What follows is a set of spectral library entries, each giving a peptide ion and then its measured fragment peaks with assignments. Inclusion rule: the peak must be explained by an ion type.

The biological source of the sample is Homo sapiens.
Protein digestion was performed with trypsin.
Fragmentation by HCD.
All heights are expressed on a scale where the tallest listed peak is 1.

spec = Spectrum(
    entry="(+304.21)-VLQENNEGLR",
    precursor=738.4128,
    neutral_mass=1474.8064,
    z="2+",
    ms2=[
    (112.087,0.10,"immonium R-NH3"),
    (158.092,0.30,"y1-NH3"),
    (175.119,1.00,"y1"),
    (271.175,0.09,"y2-NH3"),
    (305.215,0.38,"tag ion"),
    (328.198,0.15,"y3-NH3"),
    (345.224,0.91,"y3"),
    (376.289,0.44,"a1"),
    (404.283,0.95,"b1"),
    (474.266,0.14,"y4"),
    (517.367,0.52,"b2"),
    (571.279,0.18,"y5-NH3"),
    (588.308,0.18,"y5"),
    (645.426,0.38,"b3"),
    (685.324,0.25,"y6-NH3"),
    (702.351,0.61,"y6"),
    (729.401,0.09,"precursor-H2O^2+"),
    (729.901,0.22,"precursor-NH3^2+"),
    (774.467,0.28,"b4"),
    (831.393,0.24,"y7"),
    (888.510,0.17,"b5"),
    (942.423,0.13,"y8-NH3"),
    (959.450,0.33,"y8"),
    (1072.536,0.98,"y9"),
    (1131.592,0.16,"b7"),
    (1188.616,0.13,"b8")
]
)
How sure: 99%